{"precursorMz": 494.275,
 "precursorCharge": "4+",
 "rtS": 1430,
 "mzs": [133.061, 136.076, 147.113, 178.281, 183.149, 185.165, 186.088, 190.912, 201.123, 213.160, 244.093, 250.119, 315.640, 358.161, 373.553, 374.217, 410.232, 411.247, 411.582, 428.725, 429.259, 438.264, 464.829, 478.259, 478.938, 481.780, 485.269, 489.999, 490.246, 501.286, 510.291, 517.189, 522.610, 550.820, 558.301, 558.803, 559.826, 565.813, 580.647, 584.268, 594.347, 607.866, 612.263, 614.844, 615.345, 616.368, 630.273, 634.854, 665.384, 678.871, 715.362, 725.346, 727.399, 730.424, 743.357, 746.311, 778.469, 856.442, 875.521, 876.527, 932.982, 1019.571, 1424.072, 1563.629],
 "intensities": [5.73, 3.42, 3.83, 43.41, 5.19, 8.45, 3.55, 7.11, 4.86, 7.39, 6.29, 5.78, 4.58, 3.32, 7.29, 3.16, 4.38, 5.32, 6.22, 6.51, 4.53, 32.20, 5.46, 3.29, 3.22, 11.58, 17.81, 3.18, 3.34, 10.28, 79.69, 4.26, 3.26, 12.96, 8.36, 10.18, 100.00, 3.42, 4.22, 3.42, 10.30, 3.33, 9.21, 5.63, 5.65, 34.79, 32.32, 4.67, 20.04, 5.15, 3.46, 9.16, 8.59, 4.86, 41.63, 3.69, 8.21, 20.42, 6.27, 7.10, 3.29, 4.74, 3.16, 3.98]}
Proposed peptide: LSGQEDIIVGSPIAGRPHK 99%
Mods: none
Formula: C86H144N26O27
Explained intensity: 69%
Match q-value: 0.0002
Precursor neutral mass: 1973.071 Da
Residues whose order the peaks leave open: L1-S2, G3-E5, G15-H18
Peak assignments:
y1+ 147.113
internal-IV-CO 185.165
internal-GQ 186.088
b2+ 201.123
internal-IV 213.160
internal-EDI 358.161
y11+++ 373.553
y12+++ 411.247
y12+++ 13C 411.582
y8++ 438.264
y9++ 481.780
y10-H2O++ 501.286
y10++ 510.291
y11-H2O++ 550.820
y11++ 559.826
y5+ 594.347
b6-H2O+ 612.263
y12++ 616.368
b6+ 630.273
y6+ 665.384
a7+ 715.362
b7-H2O+ 725.346
y14++ 730.424
b7+ 743.357
y7+ 778.469
b8+ 856.442
y8+ 875.521
y10+ 1019.571

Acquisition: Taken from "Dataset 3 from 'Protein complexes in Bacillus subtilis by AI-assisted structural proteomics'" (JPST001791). Origin (species): Bacillus subtilis subsp. subtilis str. 168. Cells crosslinked in suspension with DSSO, lysed; soluble proteome fractionated by protein SEC into pools; tryptic digestion; crosslinked peptides enriched by SCX and separated by peptide SEC; Orbitrap Fusion Lumos or Q Exactive HF LC-MS/MS. Sample details: strain: 168; material: cells, soluble proteome; treatment: in-cell crosslinking with DSSO; extract: crosslinked peptides enriched by cation exchange and size exclusion chromatography. The peptides come from proteins digested with trypsin. The mass spectrometer used for acquisition was Orbitrap Fusion Lumos.